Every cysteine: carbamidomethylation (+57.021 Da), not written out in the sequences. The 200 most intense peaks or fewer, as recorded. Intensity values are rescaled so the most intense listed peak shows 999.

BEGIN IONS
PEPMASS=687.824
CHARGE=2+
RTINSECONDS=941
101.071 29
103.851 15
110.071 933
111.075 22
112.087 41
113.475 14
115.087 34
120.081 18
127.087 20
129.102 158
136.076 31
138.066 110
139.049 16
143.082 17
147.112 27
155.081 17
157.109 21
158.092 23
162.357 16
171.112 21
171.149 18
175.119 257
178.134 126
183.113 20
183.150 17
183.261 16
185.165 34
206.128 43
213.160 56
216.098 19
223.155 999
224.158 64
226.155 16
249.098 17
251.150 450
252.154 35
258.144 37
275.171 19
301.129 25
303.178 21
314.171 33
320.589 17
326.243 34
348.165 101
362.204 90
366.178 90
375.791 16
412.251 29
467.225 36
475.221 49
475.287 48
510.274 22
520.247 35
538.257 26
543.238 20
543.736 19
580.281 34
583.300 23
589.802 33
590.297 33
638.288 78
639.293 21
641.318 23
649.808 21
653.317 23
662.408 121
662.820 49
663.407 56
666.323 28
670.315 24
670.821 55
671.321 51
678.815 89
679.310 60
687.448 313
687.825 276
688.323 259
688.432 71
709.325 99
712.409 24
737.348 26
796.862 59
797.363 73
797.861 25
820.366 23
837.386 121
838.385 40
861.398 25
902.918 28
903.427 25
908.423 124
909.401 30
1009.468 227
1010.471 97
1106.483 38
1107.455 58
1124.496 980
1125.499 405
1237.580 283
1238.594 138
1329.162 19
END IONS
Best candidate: HIDTAQAYGNER
Confidence: very high
Modified residues: none; Calculated monoisotopic mass: 1373.6324 Da; Backbone bonds with an ion: 9 of 11; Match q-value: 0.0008; From protein: Oxidoreductase, aldo/keto reductase family protein (HMP0721_2386, E6MK50); Measured neutral mass: 1373.633 Da; Residues whose order the peaks leave open: G9-E11
Explained peaks: [(223.16, "a2"), (1124.50, "y10"), (110.07, "H immonium"), (251.15, "b2"), (1125.50, "y10 isotope"), (1237.58, "y11"), (687.83, "prec++"), (688.32, "prec++ isotope"), (175.12, "y1"), (1009.47, "y9"), (1238.59, "y11 isotope"), (908.42, "y8"), (837.39, "y7"), (348.17, "b3-H2O"), (709.33, "y6"), (1010.47, "y9 isotope"), (366.18, "b3"), (678.82, "prec-H2O++"), (638.29, "y5"), (224.16, "a2 isotope"), (475.22, "y4"), (112.09, "R-NH3 immonium"), (838.39, "y7 isotope"), (1106.48, "y10-H2O"), (467.23, "b4"), (520.25, "b5-H2O"), (252.15, "b2 isotope"), (136.08, "Y immonium"), (101.07, "Q immonium"), (666.32, "b6"), (538.26, "b5"), (158.09, "y1-NH3"), (820.37, "y7-NH3"), (111.08, "H immonium isotope"), (157.11, "y1-H2O"), (639.29, "y5 isotope")]

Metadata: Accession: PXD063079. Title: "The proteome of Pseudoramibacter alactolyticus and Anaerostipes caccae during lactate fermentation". The study's record names Anaerostipes caccae and Pseudoramibacter alactolyticus. The sample: material: cells; time: mid-exponential phase. Proteins were cut into peptides with trypsin. Fragmentation by HCD; spectra measured on Q Exactive.